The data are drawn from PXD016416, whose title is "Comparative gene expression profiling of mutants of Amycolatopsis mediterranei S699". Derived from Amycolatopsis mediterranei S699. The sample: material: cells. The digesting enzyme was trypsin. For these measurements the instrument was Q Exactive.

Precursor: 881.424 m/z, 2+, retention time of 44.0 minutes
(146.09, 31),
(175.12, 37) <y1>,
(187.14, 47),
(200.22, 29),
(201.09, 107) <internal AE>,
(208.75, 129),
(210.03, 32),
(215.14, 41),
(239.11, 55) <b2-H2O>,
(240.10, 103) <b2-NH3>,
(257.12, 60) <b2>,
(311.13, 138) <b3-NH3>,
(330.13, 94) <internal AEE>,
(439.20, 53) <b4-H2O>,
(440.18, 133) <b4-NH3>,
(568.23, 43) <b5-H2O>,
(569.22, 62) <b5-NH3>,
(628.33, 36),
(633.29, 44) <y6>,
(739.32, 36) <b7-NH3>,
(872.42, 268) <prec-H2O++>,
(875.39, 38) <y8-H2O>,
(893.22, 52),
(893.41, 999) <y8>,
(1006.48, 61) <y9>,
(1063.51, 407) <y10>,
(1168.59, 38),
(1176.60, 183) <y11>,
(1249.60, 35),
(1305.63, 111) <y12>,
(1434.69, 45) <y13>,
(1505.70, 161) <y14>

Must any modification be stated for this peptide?
Negative.

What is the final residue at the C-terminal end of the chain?
Arginine, written R.

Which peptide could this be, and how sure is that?
QQAEELGLPYGSGQER [99%]

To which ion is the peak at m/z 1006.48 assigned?
m/z 1006.48 is y9: the last 9 residues (LPYGSGQER), charge 1+.

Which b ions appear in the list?
b2.

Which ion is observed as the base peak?
m/z 893.41 is y8: the last 8 residues (PYGSGQER), charge 1+.